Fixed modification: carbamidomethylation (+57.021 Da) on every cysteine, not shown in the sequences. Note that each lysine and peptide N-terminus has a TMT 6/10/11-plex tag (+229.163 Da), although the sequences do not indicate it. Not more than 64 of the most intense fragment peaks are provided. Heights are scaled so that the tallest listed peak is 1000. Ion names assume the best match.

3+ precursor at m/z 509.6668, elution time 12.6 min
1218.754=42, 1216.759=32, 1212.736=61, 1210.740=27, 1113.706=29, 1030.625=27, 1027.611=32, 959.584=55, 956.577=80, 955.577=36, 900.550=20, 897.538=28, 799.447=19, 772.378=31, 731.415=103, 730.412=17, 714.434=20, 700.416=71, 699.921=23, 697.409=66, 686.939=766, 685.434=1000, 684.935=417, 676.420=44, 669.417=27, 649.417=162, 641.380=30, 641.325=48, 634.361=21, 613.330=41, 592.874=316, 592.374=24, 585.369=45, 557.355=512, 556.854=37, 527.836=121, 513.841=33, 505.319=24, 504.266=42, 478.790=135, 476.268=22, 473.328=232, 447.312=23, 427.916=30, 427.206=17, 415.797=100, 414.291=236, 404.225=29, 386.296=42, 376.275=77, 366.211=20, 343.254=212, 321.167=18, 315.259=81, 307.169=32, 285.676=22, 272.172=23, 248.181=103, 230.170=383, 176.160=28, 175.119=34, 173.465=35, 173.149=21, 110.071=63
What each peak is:
y1+ 376.275
y2+ 473.328
y3++ 415.797
y6+ 1113.706
y6++ 557.355
y7++ 592.874
b1+ 343.254
b2+ 414.291
b5+ 697.409
b6++ 527.836
a1+ 315.259
a2+ 386.296
a5+ 669.417
PGEK internal 641.380
tag ion 230.170
Candidates:
1) LAPGEKPK: 99%
Mods: only the fixed ones | Elemental formula: C62[13C]12H126N13[15N]3O17 | Calculated mass: 1525.9800 Da | Precursor error: -1.0 ppm | Matched intensity: 38% | Bonds covered: 5 of 7 | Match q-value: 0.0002 | Precursor neutral mass: 1525.979 Da | Residues the ladder does not order: P3-E5

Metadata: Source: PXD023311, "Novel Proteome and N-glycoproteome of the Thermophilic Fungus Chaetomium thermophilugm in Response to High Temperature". Species: Thermochaetoides thermophila. Sample conditions: strain: CGMCC 3.17990; material: mycelium; medium: CCM medium; time: 3 days growth; temperature: 30, 50 and 55 °C mixed in one TMT set; fraction: 15. Proteolysis: trypsin. The peptide ions were fragmented by HCD; the mass spectrometer was Q Exactive Plus.